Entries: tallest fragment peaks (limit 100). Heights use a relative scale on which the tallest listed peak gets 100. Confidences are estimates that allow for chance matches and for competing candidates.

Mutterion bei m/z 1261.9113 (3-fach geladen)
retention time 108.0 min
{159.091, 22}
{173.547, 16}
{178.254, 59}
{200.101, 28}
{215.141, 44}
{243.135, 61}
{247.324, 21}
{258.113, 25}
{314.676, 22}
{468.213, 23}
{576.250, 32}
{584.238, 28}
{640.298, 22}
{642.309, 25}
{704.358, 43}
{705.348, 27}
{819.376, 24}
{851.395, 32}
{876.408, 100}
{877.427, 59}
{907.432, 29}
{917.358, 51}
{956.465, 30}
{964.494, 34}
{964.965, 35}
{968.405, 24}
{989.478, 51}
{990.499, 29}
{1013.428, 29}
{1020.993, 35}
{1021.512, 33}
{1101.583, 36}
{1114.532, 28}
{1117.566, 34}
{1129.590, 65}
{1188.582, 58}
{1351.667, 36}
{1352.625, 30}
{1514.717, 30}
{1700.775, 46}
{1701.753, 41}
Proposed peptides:
1. LEEDDEGELEQAQAWINLGEYYAQIGDKDNAEK (0.90)
Modified residues: none | Error: +1.3 ppm | Share of listed intensity explained: 43% | Bonds covered: 12 of 32 | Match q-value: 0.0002
Marked peaks: 704.358 = y6, 819.376 = y7, 876.408 = y8, 989.478 = y9, 1117.566 = y10, 1188.582 = y11, 1351.667 = y12, 1514.717 = y13, 1700.775 = y15, 907.432 = y16(2+), 1020.993 = y18(2+), 243.135 = b2, 215.141 = a2, 200.101 = internal QA, 159.091 = immonium W

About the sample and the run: Sample conditions: organism: Saccharomyces cerevisiae. Protein cleavage by trypsin. Ions fragmented via HCD.